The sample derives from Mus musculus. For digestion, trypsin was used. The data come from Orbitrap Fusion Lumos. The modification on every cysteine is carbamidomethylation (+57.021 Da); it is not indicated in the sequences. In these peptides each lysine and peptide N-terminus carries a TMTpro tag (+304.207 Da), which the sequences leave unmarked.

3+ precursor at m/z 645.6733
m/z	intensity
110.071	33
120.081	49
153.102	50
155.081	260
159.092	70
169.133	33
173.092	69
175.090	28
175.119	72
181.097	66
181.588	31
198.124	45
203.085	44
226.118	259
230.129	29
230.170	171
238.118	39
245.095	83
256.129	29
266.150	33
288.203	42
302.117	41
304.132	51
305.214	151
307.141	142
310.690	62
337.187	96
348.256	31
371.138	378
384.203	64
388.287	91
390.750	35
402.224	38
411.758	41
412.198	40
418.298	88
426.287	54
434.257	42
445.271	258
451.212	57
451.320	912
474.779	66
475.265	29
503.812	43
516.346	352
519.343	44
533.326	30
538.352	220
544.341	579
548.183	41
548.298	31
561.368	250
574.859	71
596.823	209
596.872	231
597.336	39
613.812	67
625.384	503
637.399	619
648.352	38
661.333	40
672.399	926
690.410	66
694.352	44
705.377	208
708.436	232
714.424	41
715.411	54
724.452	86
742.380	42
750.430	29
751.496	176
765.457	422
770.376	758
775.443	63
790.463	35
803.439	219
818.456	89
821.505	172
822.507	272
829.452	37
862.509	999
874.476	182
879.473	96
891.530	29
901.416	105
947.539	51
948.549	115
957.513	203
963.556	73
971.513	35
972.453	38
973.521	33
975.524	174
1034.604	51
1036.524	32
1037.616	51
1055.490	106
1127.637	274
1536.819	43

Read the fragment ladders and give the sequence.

The neutral mass is 1933.998 Da for the 3+ precursor at m/z 645.6733.

y series, read from the C-terminus, starting from water plus a proton (19.018):
y1 451.320: +432.302 = K(+304.21)
y2 637.399: +186.079 = W
y3 708.436: +71.037 = A
y4 765.457: +57.021 = G
y5 862.509: +97.052 = P
y6 963.556: +101.047 = T
Last y ion to MH+: 971.45 = a gap (residues unknown)

b series (read from the N-terminus; start 1.007, a proton):
b? 770.376: +769.369 = a gap (residues unknown)
b? 901.416: +131.040 = M
b? 972.453: +71.037 = A

Result: [gap 769.369]MATPGAWK, incomplete where a mass is shown.

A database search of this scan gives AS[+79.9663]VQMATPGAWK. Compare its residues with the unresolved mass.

769.369 Da is [+304.2071]-AS[+79.9663]VQ, whose residues add up to 769.370.
Its calculated mass is 1933.998 Da, and the precursor gives 1933.998.

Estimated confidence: almost certain, 99%
Interpreted peaks: y1 = 451.320, y2 = 637.399, y3 = 708.436, y4 = 765.457, y5 = 862.509, y6 = 963.556, b4 = 770.376, b5 = 901.416, b6 = 972.453, y2-NH3++ = 310.690, b2-H3PO4 = 445.271, b3-H3PO4 = 544.341, b4-H3PO4 = 672.399, b5-H3PO4 = 803.439, b6-H3PO4 = 874.476, b7-H3PO4 = 975.524, b7-H2O = 1055.490, a1 = 348.256, a4 = 742.380, PG internal = 155.081, AT internal = 173.092, MA-CO internal = 175.090, MA internal = 203.085, PGA internal = 226.118, TPG-H2O internal = 238.118, TPG internal = 256.129, MAT internal = 304.132, PGAW internal = 412.198, imm. W = 159.092, tag ion = 305.214